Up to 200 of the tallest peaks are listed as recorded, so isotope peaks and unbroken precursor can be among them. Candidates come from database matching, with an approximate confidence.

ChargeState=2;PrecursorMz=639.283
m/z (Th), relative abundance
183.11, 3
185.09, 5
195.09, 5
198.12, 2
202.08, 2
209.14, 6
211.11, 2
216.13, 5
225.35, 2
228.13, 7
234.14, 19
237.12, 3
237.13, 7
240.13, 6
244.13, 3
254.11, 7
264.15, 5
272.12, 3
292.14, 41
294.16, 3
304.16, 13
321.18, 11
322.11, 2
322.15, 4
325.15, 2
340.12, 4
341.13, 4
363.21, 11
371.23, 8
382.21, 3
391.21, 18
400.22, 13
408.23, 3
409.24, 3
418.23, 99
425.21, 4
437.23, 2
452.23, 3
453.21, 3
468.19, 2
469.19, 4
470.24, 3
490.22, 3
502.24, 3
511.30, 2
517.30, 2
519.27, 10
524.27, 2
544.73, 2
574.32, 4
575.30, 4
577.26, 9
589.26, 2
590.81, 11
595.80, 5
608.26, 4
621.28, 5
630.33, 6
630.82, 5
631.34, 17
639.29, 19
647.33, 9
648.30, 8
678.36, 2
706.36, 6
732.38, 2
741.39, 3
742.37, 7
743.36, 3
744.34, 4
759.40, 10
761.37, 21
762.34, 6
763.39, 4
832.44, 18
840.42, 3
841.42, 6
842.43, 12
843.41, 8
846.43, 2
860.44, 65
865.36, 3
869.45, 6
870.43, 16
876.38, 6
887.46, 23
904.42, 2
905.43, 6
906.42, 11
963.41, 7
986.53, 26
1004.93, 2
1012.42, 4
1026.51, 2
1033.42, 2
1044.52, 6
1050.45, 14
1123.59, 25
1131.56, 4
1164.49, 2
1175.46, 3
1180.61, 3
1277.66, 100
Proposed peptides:
1. LNSSNNASADER, fairly high, 90%
Modified residues: none | Calculated mass: 1276.5644 Da | Share of listed intensity explained: 10% | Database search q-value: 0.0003 | Taxon: Saccharomyces cerevisiae | Observed mass: 1276.551 Da
Peak assignments: 211.11 is b2-NH3 | 228.13 is b2 | 304.16 is y2 | 490.22 is y4 | 577.26 is y5 | 639.29 is prec++ | 648.30 is y6 | 762.34 is y7 | 876.38 is y8 | 963.41 is y9 | 1033.42 is y10-NH3 | 1050.45 is y10 | 1164.49 is y11

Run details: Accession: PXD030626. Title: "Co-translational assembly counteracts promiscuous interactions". The sample was prepared from Saccharomyces cerevisiae. Sample details: material: affinity pull-down eluate. Protease: trypsin. Mass spectrometer used: Orbitrap Fusion Lumos. The software merged each recognised isotope cluster into one peak at charge 1.